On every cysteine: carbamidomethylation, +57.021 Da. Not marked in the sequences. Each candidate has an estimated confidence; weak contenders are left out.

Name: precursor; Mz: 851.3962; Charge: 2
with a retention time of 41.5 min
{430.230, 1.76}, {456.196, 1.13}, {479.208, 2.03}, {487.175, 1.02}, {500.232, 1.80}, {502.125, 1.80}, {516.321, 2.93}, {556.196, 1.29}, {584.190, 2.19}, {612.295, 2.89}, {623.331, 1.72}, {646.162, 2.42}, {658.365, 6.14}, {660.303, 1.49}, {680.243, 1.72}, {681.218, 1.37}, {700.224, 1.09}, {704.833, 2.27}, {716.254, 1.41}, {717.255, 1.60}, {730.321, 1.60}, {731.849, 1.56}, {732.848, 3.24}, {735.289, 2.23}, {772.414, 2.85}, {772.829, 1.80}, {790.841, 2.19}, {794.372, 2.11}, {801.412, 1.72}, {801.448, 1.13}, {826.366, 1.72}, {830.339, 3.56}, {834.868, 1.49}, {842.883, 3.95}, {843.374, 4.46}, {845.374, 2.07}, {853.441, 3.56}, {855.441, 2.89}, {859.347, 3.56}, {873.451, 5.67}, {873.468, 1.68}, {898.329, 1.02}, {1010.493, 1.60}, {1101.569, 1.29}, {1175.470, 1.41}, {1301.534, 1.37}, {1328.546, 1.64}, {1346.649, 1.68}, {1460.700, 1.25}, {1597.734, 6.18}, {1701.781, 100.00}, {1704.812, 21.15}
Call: NQDNEDITNFHGLGK, 90%
Modifications: none
Molecular formula: C71H108N22O27
Calculated monoisotopic mass: 1700.7754 Da
Matched intensity: 56%
Backbone bonds with an ion: 7 of 14
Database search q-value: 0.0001
Taxon: Flavobacterium johnsoniae
Measured neutral mass: 1700.778 Da
Order not fixed by the main ion series: Q2-E5, F10-H11, G12-K15
Ions assigned:
658.365	y(6)
772.414	y(7) +N
873.451	y(8) +T
1101.569	y(10) +DI
794.372	y(14) 2+
716.254	b(6)
1328.546	b(11)
855.441	y(8)-H2O
584.190	b(5)-NH3
842.883	prec-NH3 2+
1701.781	prec

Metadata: The analysed material came from Flavobacterium johnsoniae. Recorded for this sample: medium: CYE medium. Enzyme: trypsin. The mass spectrometer used for acquisition was timsTOF Pro.